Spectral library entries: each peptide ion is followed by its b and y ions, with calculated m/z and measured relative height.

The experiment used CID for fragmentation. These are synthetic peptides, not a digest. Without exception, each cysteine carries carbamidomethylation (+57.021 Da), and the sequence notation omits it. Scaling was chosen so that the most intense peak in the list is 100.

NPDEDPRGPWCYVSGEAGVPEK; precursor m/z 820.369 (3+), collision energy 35
265.15[1] (y5(2+))
276.16[1] (y2)
327.13[1] (b3)
365.19[2] (y7(2+))
373.21[17] (y3)
437.22[1] (y9(2+))
441.19[1] (b8(2+))
456.17[3] (b4)
472.28[4] (y4)
486.75[2] (y10(2+))
489.72[1] (b9(2+))
529.30[5] (y5)
568.29[6] (y11(2+))
571.20[20] (b5)
600.34[10] (y6)
648.30[16] (y12(2+))
662.77[46] (b11(2+))
668.25[3] (b6)
729.38[5] (y7)
741.34[5] (y13(2+))
744.30[11] (b12(2+))
786.40[14] (y8)
793.84[25] (b13(2+))
824.35[1] (b7)
837.35[5] (b14(2+))
873.43[34] (y9)
881.37[4] (b8)
896.43[4] (y16(2+))
930.39[11] (b16(2+))
944.95[100] (y17(2+))
965.90[5] (b17(2+))
972.50[12] (y10)
978.43[4] (b9)
994.42[8] (b18(2+))
1002.47[12] (y18(2+))
1043.95[39] (b19(2+))
1066.99[22] (y19(2+))
1092.48[4] (b20(2+))
1124.50[11] (y20(2+))
1135.56[6] (y11)
1164.51[3] (b10)
1173.03[1] (y21(2+))
1295.59[2] (y12)
1324.54[1] (b11)
1481.67[1] (y13)
1487.60[1] (b12)
1586.67[1] (b13)
1859.77[1] (b16)

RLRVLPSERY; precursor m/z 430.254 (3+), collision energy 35
182.08[22] (y1)
213.65[33] (b3(2+))
234.12[1] (y3(2+))
263.18[17] (b4(2+))
270.19[4] (b2)
277.63[1] (y4(2+))
319.73[26] (b5(2+))
326.16[32] (y5(2+))
338.18[33] (y2)
368.25[4] (b6(2+))
411.77[28] (b7(2+))
432.23[1] (y7(2+))
467.22[18] (y3)
476.29[100] (b8(2+))
510.29[5] (y8(2+))
525.36[6] (b4)
554.26[47] (y4)
554.34[47] (b9(2+))
566.83[12] (y9(2+))
638.45[2] (b5)
651.31[65] (y5)
735.50[1] (b6)
764.39[6] (y6)
822.53[1] (b7)
863.46[7] (y7)
951.57[1] (b8)
1132.65[1] (y9)

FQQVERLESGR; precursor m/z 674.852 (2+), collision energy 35
232.14[5] (y2)
276.13[17] (b2)
281.15[1] (y5(2+))
319.17[60] (y3)
359.20[20] (y6(2+))
394.71[1] (b6(2+))
404.19[11] (b3)
423.73[2] (y7(2+))
448.22[9] (y4)
451.25[2] (b7(2+))
473.26[5] (y8(2+))
503.26[5] (b4)
537.29[8] (y9(2+))
559.29[1] (b9(2+))
561.30[24] (y5)
587.80[2] (b10(2+))
601.32[8] (y10(2+))
632.30[6] (b5)
717.40[18] (y6)
788.40[12] (b6)
846.44[2] (y7)
901.49[10] (b7)
945.51[2] (y8)
1030.53[100] (b8)
1073.57[2] (y9)
1117.56[6] (b9)
1174.59[20] (b10)
1201.63[1] (y10)